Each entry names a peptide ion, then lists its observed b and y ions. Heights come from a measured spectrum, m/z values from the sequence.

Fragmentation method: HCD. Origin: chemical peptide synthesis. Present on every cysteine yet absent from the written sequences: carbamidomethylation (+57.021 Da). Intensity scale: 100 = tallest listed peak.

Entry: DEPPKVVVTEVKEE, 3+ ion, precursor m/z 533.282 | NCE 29
pic 1031.56 / 1 = y(9)
pic 932.49 / 2 = y(8)
pic 864.48 / 5 = b(8)
pic 833.43 / 8 = y(7)
pic 765.41 / 21 = b(7)
pic 734.36 / 37 = y(6)
pic 725.89 / 1 = b(13)++
pic 677.38 / 100 = y(12)++
pic 666.35 / 11 = b(6)
pic 633.31 / 18 = y(5)
pic 628.86 / 16 = y(11)++
pic 580.33 / 3 = y(10)++
pic 567.28 / 1 = b(5)
pic 504.27 / 26 = y(4)
pic 483.27 / 1 = b(9)++
pic 432.74 / 2 = b(8)++
pic 417.22 / 3 = y(7)++
pic 405.20 / 18 = y(3)
pic 383.21 / 3 = b(7)++
pic 367.68 / 11 = y(6)++
pic 342.13 / 2 = b(3)
pic 277.10 / 2 = y(2)
pic 245.08 / 33 = b(2)
pic 203.10 / 4 = y(3)++
pic 148.06 / 11 = y(1)

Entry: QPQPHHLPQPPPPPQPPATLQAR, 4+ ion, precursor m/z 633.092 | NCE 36
pic 1078.60 / 5 = y(10)
pic 935.48 / 4 = b(8)
pic 853.49 / 100 = y(8)
pic 756.44 / 62 = y(7)
pic 726.38 / 2 = b(13)++
pic 677.85 / 9 = b(12)++
pic 659.38 / 18 = y(6)
pic 629.33 / 14 = b(11)++
pic 588.35 / 16 = y(5)
pic 588.33 / 16 = y(11)++
pic 580.80 / 23 = b(10)++
pic 532.28 / 56 = b(9)++
pic 427.25 / 56 = y(8)++
pic 419.89 / 4 = b(11)+++
pic 387.54 / 26 = b(10)+++
pic 378.72 / 24 = y(7)++
pic 355.19 / 14 = b(9)+++
pic 226.12 / 18 = b(2)
pic 175.12 / 10 = y(1)

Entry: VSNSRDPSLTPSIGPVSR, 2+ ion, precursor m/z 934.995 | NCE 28
pic 1411.72 / 5 = b(14)
pic 1354.70 / 8 = b(13)
pic 1325.71 / 6 = y(13)
pic 1241.61 / 6 = b(12)
pic 1210.68 / 100 = y(12)
pic 1057.53 / 13 = b(10)
pic 1026.59 / 4 = y(10)
pic 956.48 / 6 = b(9)
pic 913.51 / 16 = y(9)
pic 843.40 / 3 = b(8)
pic 812.46 / 17 = y(8)
pic 659.31 / 78 = b(6)
pic 544.28 / 5 = b(5)
pic 515.29 / 4 = y(5)
pic 175.12 / 10 = y(1)

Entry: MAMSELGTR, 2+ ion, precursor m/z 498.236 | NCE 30
pic 864.42 / 62 = y(8)
pic 793.39 / 100 = y(7)
pic 662.35 / 86 = y(6)
pic 575.31 / 23 = y(5)
pic 446.27 / 25 = y(4)
pic 421.16 / 1 = b(4)
pic 397.20 / 6 = y(7)++
pic 334.13 / 6 = b(3)
pic 333.19 / 13 = y(3)
pic 276.17 / 1 = y(2)
pic 203.08 / 55 = b(2)
pic 175.12 / 7 = y(1)

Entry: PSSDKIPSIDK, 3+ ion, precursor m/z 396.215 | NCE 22
pic 800.49 / 1 = y(7)
pic 672.39 / 3 = y(6)
pic 628.33 / 15 = b(6)
pic 559.31 / 100 = y(5)
pic 545.29 / 30 = y(10)++
pic 520.77 / 6 = b(10)++
pic 515.25 / 42 = b(5)
pic 501.78 / 11 = y(9)++
pic 463.25 / 3 = b(9)++
pic 462.26 / 9 = y(4)
pic 458.26 / 1 = y(8)++
pic 406.71 / 1 = b(8)++
pic 400.75 / 2 = y(7)++
pic 387.15 / 12 = b(4)
pic 375.22 / 4 = y(3)
pic 363.20 / 2 = b(7)++
pic 336.70 / 7 = y(6)++
pic 314.67 / 39 = b(6)++
pic 280.16 / 72 = y(5)++
pic 272.12 / 1 = b(3)
pic 262.14 / 4 = y(2)
pic 258.13 / 4 = b(5)++
pic 185.09 / 6 = b(2)
pic 147.11 / 5 = y(1)

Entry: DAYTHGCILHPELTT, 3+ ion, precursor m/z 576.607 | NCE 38
pic 1168.52 / 6 = b(10)
pic 1031.46 / 23 = b(9)
pic 918.38 / 15 = b(8)
pic 805.29 / 14 = b(7)
pic 754.35 / 2 = b(13)++
pic 697.81 / 18 = b(12)++
pic 645.26 / 5 = b(6)
pic 639.32 / 1 = y(11)++
pic 633.29 / 3 = b(11)++
pic 588.24 / 7 = b(5)
pic 584.76 / 14 = b(10)++
pic 542.28 / 7 = y(9)++
pic 463.24 / 1 = y(4)
pic 462.26 / 1 = y(8)++
pic 451.18 / 4 = b(4)
pic 403.15 / 1 = b(7)++
pic 350.13 / 10 = b(3)
pic 334.20 / 1 = y(3)
pic 221.11 / 13 = y(2)
pic 187.07 / 14 = b(2)
pic 120.07 / 100 = y(1)

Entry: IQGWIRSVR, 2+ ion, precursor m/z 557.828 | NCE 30
pic 940.54 / 43 = b(8)
pic 873.51 / 22 = y(7)
pic 841.47 / 11 = b(7)
pic 754.44 / 5 = b(6)
pic 630.40 / 7 = y(5)
pic 501.29 / 46 = y(8)++
pic 485.25 / 5 = b(4)
pic 437.26 / 16 = y(7)++
pic 408.75 / 4 = y(6)++
pic 361.22 / 21 = y(3)
pic 299.17 / 12 = b(3)
pic 274.19 / 4 = y(2)
pic 242.15 / 50 = b(2)
pic 175.12 / 100 = y(1)

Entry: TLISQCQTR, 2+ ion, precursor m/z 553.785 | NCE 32
pic 1005.51 / 1 = y(8)
pic 892.43 / 68 = y(7)
pic 779.35 / 100 = y(6)
pic 692.31 / 18 = y(5)
pic 564.26 / 15 = y(4)
pic 503.26 / 1 = y(8)++
pic 446.72 / 5 = y(7)++
pic 415.26 / 1 = b(4)
pic 404.23 / 3 = y(3)
pic 390.18 / 3 = y(6)++
pic 346.66 / 2 = y(5)++
pic 328.22 / 3 = b(3)
pic 276.17 / 4 = y(2)
pic 215.14 / 53 = b(2)
pic 175.12 / 5 = y(1)

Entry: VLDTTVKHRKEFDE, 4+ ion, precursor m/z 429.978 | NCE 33
pic 1088.55 / 15 = y(8)
pic 960.45 / 33 = y(7)
pic 823.39 / 11 = y(6)
pic 752.87 / 100 = y(12)++
pic 695.36 / 82 = y(11)++
pic 667.29 / 5 = y(5)
pic 644.84 / 55 = y(10)++
pic 594.31 / 38 = y(9)++
pic 544.78 / 56 = y(8)++
pic 539.95 / 7 = y(13)+++
pic 502.25 / 10 = y(12)+++
pic 480.73 / 11 = y(7)++
pic 463.91 / 15 = y(11)+++
pic 263.09 / 9 = y(2)
pic 213.16 / 12 = b(2)
pic 148.06 / 100 = y(1)

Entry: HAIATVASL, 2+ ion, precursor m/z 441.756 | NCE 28
pic 751.41 / 15 = b(8)
pic 664.38 / 59 = b(7)
pic 593.34 / 74 = b(6)
pic 494.27 / 41 = b(5)
pic 393.22 / 16 = b(4)
pic 376.21 / 6 = b(8)++
pic 332.69 / 8 = b(7)++
pic 322.19 / 16 = b(3)
pic 297.17 / 6 = b(6)++
pic 290.17 / 6 = y(3)
pic 247.64 / 1 = b(5)++
pic 219.13 / 100 = y(2)
pic 209.10 / 24 = b(2)
pic 132.10 / 50 = y(1)
pic 110.07 / 8 = imm. H

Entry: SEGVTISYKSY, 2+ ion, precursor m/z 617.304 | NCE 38
pic 1052.53 / 1 = b(10)
pic 1017.53 / 3 = y(9)
pic 960.50 / 1 = y(8)
pic 861.44 / 9 = y(7)
pic 760.39 / 5 = y(6)
pic 647.30 / 18 = y(5)
pic 560.27 / 10 = y(4)
pic 474.22 / 2 = b(5)
pic 397.21 / 40 = y(3)
pic 373.17 / 5 = b(4)
pic 324.16 / 1 = y(5)++
pic 274.10 / 100 = b(3)
pic 269.11 / 9 = y(2)
pic 217.08 / 83 = b(2)
pic 182.08 / 11 = y(1)

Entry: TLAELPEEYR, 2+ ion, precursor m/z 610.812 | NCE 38
pic 1119.57 / 1 = y(9)
pic 1006.48 / 77 = y(8)
pic 935.45 / 26 = y(7)
pic 806.40 / 40 = y(6)
pic 693.32 / 100 = y(5)
pic 596.27 / 6 = y(4)
pic 468.23 / 2 = y(7)++
pic 467.22 / 15 = y(3)
pic 415.22 / 8 = b(4)
pic 403.71 / 1 = y(6)++
pic 347.16 / 12 = y(5)++
pic 338.18 / 37 = y(2)
pic 286.18 / 21 = b(3)
pic 215.14 / 64 = b(2)
pic 175.12 / 16 = y(1)

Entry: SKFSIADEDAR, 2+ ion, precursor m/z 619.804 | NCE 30
pic 1023.47 / 100 = y(9)
pic 993.45 / 10 = b(9)
pic 876.41 / 77 = y(8)
pic 789.37 / 23 = y(7)
pic 749.38 / 4 = b(7)
pic 676.29 / 53 = y(6)
pic 634.36 / 2 = b(6)
pic 605.25 / 12 = y(5)
pic 576.29 / 7 = y(10)++
pic 490.23 / 14 = y(4)
pic 450.23 / 8 = b(4)
pic 363.20 / 25 = b(3)
pic 361.18 / 3 = y(3)
pic 246.16 / 48 = y(2)
pic 216.13 / 52 = b(2)
pic 175.12 / 8 = y(1)